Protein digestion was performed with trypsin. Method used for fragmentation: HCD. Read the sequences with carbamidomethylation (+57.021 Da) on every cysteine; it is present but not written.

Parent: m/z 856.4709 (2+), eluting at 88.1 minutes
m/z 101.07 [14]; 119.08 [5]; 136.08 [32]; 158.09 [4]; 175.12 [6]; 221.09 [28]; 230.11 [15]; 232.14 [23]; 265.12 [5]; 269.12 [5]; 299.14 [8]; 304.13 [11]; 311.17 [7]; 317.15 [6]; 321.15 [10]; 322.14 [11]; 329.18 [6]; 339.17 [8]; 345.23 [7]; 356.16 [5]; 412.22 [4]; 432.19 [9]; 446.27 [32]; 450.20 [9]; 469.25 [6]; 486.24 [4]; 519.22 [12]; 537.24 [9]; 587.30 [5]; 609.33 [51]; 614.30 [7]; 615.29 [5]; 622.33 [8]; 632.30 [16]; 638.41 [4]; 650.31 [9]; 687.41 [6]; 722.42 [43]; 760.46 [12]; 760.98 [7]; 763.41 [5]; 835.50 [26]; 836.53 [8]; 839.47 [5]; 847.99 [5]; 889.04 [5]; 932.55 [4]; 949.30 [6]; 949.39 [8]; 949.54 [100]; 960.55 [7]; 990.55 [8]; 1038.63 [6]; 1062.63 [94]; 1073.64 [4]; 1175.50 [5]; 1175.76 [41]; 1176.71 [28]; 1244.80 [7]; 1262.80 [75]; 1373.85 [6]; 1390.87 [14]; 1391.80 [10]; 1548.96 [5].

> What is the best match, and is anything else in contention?
* YGTQSLINLIYTIGR [high, 99%]

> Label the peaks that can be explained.
101.07 is Imm-Q, 136.08 is Imm-Y, 158.09 is y(1)-NH3, 175.12 is y(1), 221.09 is b(2), 230.11 is TQ internal, 232.14 is y(2), 265.12 is YT internal, 299.14 is TQS-H2O internal, 304.13 is b(3)-H2O, 311.17 is QSL-H2O internal, 317.15 is TQS internal, 322.14 is b(3), 329.18 is QSL internal, 345.23 is y(3), 432.19 is b(4)-H2O, 446.27 is y(4), 450.20 is b(4), 519.22 is b(5)-H2O, 609.33 is y(5), 632.30 is b(6)-H2O, 650.31 is b(6), 722.42 is y(6), 835.50 is y(7), 949.54 is y(8), 1062.63 is y(9)

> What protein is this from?
Aminopeptidase Q (LVRN, Q6Q4G3), residues 920 to 934.

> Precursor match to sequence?
Taking 856.4725 as the calculated m/z, the error equals -1.9 ppm.